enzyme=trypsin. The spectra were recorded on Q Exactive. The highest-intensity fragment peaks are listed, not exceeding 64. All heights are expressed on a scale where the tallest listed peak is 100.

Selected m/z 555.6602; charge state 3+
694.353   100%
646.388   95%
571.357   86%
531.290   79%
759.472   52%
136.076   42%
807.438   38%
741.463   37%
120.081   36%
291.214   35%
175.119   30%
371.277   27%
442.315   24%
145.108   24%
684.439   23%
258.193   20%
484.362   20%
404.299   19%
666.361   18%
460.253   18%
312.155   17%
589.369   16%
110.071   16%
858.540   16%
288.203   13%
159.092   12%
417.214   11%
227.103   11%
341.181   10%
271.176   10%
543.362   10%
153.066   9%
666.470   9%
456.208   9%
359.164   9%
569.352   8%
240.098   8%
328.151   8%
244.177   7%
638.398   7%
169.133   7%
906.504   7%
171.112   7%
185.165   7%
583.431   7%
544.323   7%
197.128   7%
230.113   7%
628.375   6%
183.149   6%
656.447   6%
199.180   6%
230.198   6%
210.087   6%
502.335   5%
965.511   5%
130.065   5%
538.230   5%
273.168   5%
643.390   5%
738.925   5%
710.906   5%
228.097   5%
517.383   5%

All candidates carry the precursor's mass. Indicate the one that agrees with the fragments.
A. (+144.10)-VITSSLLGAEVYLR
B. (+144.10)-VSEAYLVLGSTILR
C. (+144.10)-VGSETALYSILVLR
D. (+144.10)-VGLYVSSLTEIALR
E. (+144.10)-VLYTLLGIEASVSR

B: (+144.10)-VSEAYLVLGSTILR. Matched b and y ions: 5 for A, 13 for B, 4 for C, 3 for D and 2 for E.

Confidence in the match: 99%
What each peak is:
- imm Y, 136.076
- tag ion, 145.108
- LG internal, 171.112
- y(1), 175.119
- b(1), 244.177
- y(2)-NH3, 271.176
- y(2), 288.203
- b(3), 460.253
- y(4), 502.335
- b(4), 531.290
- y(5)-H2O, 571.357
- y(5), 589.369
- y(6)-H2O, 628.375
- y(6), 646.388
- a(5), 666.361
- b(5), 694.353
- y(7)-H2O, 741.463
- y(7), 759.472
- b(6), 807.438
- y(8), 858.540
- b(7), 906.504